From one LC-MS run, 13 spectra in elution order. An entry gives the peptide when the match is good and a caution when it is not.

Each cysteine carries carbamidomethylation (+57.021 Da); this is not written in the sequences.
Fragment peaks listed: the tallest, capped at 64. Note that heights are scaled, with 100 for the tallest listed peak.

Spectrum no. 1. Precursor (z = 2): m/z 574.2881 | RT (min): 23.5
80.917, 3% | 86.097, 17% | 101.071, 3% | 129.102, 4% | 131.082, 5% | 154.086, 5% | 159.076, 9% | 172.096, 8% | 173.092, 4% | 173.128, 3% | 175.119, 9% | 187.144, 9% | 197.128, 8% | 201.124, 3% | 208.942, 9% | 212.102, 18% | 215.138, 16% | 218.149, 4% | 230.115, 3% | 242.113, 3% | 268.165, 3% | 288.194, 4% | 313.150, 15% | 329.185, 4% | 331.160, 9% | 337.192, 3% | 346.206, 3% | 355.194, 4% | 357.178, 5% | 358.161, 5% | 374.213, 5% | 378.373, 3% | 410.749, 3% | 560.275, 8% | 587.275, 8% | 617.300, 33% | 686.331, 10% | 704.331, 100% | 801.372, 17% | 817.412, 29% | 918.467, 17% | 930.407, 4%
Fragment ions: {"86.097": "immonium L/I", "101.071": "immonium Q", "131.082": "a2", "159.076": "b2", "173.092": "AT internal", "173.128": "LS-28 internal", "175.119": "y1", "187.144": "TL-28 internal", "197.128": "TL-18 internal", "201.124": "LS internal", "212.102": "b3-18", "215.138": "TL internal", "230.115": "b3", "313.150": "b4-18", "331.160": "b4", "374.213": "y3", "560.275": "y5", "617.300": "y6", "686.331": "y7-18", "704.331": "y7", "817.412": "y8", "918.467": "y9"}
Candidate sequences:
1. ASATLSGGEAQR	secure, 99%
PTMs: none
Explained intensity: 77%
Source protein: UvrABC system protein A (uvrA, A0A9R0UBD5)

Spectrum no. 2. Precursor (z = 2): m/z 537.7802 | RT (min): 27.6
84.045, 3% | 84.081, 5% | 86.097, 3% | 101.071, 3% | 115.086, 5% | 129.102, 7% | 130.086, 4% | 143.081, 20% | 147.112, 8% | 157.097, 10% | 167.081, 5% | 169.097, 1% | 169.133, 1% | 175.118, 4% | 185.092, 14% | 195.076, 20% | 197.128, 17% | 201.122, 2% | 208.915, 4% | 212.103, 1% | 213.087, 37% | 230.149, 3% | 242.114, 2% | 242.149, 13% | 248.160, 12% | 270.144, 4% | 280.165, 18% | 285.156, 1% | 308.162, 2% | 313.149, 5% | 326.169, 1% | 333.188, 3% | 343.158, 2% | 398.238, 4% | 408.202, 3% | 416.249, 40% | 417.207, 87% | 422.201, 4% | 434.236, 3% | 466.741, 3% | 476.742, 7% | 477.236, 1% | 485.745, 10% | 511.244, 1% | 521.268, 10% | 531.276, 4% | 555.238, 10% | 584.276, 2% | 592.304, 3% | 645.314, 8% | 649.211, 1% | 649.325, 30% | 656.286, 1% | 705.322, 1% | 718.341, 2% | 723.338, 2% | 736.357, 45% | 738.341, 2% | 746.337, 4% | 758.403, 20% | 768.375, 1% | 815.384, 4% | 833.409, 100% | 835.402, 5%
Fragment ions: {"115.086": "a2", "143.081": "b2", "157.097": "PS-28 internal", "167.081": "PS-18 internal", "169.133": "VP-28 internal", "175.118": "y1", "185.092": "PS internal", "197.128": "VP internal", "242.114": "PSG internal", "242.149": "b3", "313.149": "PSGA internal", "333.188": "y3", "408.202": "y9-18^2", "417.207": "y9^2", "434.236": "y4", "466.741": "y10^2", "521.268": "y5", "592.304": "y6", "649.325": "y7", "718.341": "y8-18", "736.357": "y8", "833.409": "y9"}
Candidate sequences:
1. AAVPSGASTGTR	secure, 99%
PTMs: none
Explained intensity: 58%
Source protein: Enolase (eno, A0A9R0P5Q3)

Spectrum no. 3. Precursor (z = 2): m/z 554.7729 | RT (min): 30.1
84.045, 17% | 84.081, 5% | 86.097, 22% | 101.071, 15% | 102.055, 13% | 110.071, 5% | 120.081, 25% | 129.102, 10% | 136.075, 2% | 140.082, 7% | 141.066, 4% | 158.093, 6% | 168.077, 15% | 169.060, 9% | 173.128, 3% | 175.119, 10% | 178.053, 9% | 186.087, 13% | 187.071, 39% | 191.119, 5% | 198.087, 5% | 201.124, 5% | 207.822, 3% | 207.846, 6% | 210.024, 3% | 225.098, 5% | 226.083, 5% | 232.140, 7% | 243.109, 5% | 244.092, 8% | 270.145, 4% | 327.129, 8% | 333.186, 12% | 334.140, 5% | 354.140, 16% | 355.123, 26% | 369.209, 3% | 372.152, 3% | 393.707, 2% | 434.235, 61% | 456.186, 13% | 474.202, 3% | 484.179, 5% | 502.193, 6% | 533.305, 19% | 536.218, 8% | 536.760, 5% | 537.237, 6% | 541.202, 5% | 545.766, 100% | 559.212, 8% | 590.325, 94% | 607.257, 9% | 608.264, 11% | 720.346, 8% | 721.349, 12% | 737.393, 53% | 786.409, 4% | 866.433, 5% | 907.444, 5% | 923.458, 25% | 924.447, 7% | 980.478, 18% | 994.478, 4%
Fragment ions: {"84.045": "immonium E-18", "101.071": "a1", "102.055": "immonium E", "120.081": "immonium F", "158.093": "a2", "168.077": "b2-18", "169.060": "b2-17", "173.128": "VT-28 internal", "175.119": "y1", "186.087": "b2", "187.071": "GE internal", "201.124": "VT internal", "225.098": "b3-18", "226.083": "b3-17", "232.140": "y2", "243.109": "b3", "244.092": "GGE internal", "333.186": "y3", "334.140": "GEF internal", "354.140": "b4-18", "355.123": "b4-17", "372.152": "b4", "434.235": "y4", "502.193": "b5-17", "533.305": "y5", "545.766": "parent-18^2", "559.212": "b6-17", "590.325": "y6", "737.393": "y7", "866.433": "y8", "923.458": "y9", "980.478": "y10"}
Candidate sequences:
1. QGGEFGVTTGR	secure, 99%
PTMs: none
Explained intensity: 76%
Source protein: Adenylosuccinate synthetase (purA, A0A9R0P7S3)

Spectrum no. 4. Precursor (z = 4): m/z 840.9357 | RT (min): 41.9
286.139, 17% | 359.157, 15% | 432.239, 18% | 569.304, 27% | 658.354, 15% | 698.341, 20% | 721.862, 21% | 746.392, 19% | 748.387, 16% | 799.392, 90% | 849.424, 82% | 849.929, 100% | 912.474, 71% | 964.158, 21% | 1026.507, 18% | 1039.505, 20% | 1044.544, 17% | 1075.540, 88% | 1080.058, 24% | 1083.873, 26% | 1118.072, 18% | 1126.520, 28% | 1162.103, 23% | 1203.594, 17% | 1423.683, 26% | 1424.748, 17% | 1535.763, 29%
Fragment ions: {"286.139": "b3", "359.157": "GDSV internal", "432.239": "y4", "569.304": "y5", "698.341": "y6", "721.862": "y13^2", "799.392": "y7", "849.424": "y16^2", "849.929": "y16^2 isotope", "912.474": "y8", "1039.505": "b10", "1075.540": "y9", "1118.072": "y22^2", "1126.520": "b11", "1203.594": "y10", "1535.763": "b16"}
Candidate sequences:
1. LGDSVTTDHISPAGAIKPGTPAAQYLTEHGVEK	probable, 90%
PTMs: none
Explained intensity: 75%
Source protein: Aconitate hydratase A (RAM_25225, A0A9R0NZK6)

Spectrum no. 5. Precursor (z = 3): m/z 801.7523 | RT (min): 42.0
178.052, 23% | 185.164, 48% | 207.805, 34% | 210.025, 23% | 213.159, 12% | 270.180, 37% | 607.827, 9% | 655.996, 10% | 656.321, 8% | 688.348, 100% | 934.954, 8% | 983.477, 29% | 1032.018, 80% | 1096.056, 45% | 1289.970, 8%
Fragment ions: {"185.164": "a2", "213.159": "b2", "270.180": "b3", "607.827": "y11^2", "934.954": "y17^2", "983.477": "y18^2", "1032.018": "y19^2", "1096.056": "y21^2"}
Candidate sequences:
1. LVGAPPGYVGYDQGGQLTEAVRR	probable, 90%
PTMs: none
Explained intensity: 57%
Source protein: Chaperone protein ClpB (clpB, A0A9R0P8C6)

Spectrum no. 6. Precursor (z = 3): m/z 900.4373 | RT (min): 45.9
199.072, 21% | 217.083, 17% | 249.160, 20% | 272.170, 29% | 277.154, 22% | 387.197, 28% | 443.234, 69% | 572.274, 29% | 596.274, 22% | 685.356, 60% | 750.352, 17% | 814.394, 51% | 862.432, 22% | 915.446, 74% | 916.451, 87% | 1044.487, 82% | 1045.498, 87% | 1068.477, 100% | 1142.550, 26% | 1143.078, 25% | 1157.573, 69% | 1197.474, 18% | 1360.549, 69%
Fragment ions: {"199.072": "b2-18", "217.083": "b2", "272.170": "y2", "443.234": "y4", "572.274": "y5", "685.356": "y6", "814.394": "y7", "915.446": "y8", "1044.487": "y9", "1045.498": "y9 isotope", "1157.573": "y10"}
Candidate sequences:
1. ESEAGGITQHIGAYQIETELEGNPR	probable, 90%
PTMs: none
Explained intensity: 56%
Source protein: Translation initiation factor IF-2 (infB, A0A9R0P2B0)

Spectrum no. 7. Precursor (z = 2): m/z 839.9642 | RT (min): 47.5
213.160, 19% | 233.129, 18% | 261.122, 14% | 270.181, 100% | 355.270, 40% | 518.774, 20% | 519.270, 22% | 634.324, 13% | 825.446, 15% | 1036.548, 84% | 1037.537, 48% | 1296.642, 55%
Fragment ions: {"213.160": "b2", "233.129": "PY-28 internal", "261.122": "PY internal", "270.181": "b3", "518.774": "y11^2", "825.446": "y8", "1036.548": "y11"}
Candidate sequences:
1. VLGLPYPGGPPIDNAAK	probable, 90%
PTMs: none
Explained intensity: 60%
Source protein: tRNA N6-adenosine threonylcarbamoyltransferase (tsaD, A0A9R0NRH1)

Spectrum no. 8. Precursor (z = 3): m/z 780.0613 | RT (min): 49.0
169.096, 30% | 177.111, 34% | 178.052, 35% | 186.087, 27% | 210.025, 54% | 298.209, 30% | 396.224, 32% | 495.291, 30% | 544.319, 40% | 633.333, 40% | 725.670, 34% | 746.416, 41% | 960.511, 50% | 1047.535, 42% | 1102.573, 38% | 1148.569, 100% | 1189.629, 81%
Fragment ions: {"186.087": "b2", "396.224": "PAIN internal", "495.291": "PAINV internal", "544.319": "y5", "960.511": "y9", "1047.535": "y10", "1148.569": "y11"}
Candidate sequences:
1. ANEFAYPAINVTSSETVNAAIR	uncertain, 60%

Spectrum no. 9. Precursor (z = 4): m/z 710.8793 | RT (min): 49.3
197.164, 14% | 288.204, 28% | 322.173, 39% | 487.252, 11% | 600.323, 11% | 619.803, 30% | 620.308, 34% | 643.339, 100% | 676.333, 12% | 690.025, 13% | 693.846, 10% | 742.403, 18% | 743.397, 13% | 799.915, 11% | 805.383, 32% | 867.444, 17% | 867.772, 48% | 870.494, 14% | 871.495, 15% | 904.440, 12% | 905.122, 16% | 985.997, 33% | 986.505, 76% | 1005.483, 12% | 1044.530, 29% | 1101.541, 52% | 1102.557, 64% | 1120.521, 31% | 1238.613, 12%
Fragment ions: {"288.204": "y2", "322.173": "y5^2", "487.252": "PFEL internal", "619.803": "y12^2", "620.308": "y12^2 isotope", "643.339": "y5", "742.403": "b8", "870.494": "b9", "871.495": "b9 isotope", "985.997": "y18^2", "986.505": "y18^2 isotope", "1044.530": "y10", "1101.541": "y11", "1238.613": "y12"}
Candidate sequences:
1. KLGLDAGSKPFELVFHGGSGSLPEEIR	probable, 90%
PTMs: none
Explained intensity: 61%
Source protein: Fructose-bisphosphate aldolase (RAM_46720, A0A9R0P7S0)

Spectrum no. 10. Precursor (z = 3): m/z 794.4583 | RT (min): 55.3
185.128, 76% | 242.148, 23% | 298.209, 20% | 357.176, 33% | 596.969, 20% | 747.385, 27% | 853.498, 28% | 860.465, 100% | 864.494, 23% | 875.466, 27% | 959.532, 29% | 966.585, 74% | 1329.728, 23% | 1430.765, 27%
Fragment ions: {"185.128": "AI internal", "242.148": "LQ internal", "298.209": "AIL internal", "357.176": "LQD internal", "747.385": "y7", "853.498": "b8", "860.465": "y8", "959.532": "y9", "966.585": "b9"}
Candidate sequences:
1. KAILQDIAILTGGQVISEDVGLK	uncertain, 60%

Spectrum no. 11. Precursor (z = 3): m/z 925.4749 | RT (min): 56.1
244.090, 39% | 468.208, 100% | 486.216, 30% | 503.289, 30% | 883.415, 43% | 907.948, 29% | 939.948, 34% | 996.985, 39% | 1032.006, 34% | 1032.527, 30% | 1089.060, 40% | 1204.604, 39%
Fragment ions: {"244.090": "QD internal", "468.208": "b4-18", "486.216": "b4", "503.289": "y4", "883.415": "y15^2", "907.948": "y16-64^2", "939.948": "y16^2", "1032.006": "y18^2", "1204.604": "y10"}
Candidate sequences:
1. ELQDIIAILGM(ox)DELSEEDKLTVQR	probable, 90%
PTMs: oxidation on M11
Explained intensity: 78%
Source protein: ATP synthase subunit beta (atpD, A0A9R0UD36)

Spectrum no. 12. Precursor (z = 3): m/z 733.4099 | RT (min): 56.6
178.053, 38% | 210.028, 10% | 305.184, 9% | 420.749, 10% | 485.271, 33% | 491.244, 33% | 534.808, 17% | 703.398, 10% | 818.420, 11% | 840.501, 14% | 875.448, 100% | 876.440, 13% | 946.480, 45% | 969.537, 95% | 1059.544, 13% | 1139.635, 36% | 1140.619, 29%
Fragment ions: {"305.184": "y3", "420.749": "b8^2", "485.271": "b9^2", "491.244": "y5", "534.808": "b10^2", "703.398": "y7", "818.420": "y8", "840.501": "b8", "875.448": "y9", "946.480": "y10", "969.537": "b9", "1139.635": "b11"}
Candidate sequences:
1. RLSELLGAEVALAGDLVGESAK	probable, 90%
PTMs: none
Explained intensity: 80%
Source protein: Phosphoglycerate kinase (pgk, A0A9R0NVD3)

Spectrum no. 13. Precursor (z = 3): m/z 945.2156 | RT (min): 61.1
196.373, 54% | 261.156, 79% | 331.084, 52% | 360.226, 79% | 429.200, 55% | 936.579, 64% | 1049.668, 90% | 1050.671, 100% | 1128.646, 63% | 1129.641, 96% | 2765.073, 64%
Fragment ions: {"261.156": "y2", "360.226": "y3", "429.200": "IAED internal", "936.579": "b9", "1049.668": "b10", "1050.671": "b10 isotope", "1128.646": "y11"}
Candidate sequences:
1. VIQSGKPLLIIAEDVEGEALATLIVNK	uncertain, 60%

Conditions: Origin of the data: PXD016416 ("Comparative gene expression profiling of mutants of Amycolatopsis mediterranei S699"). The origin of the sample is Amycolatopsis mediterranei S699. Sample details: material: cells. Cleavage enzyme: trypsin. Mass spectrometer used: Q Exactive.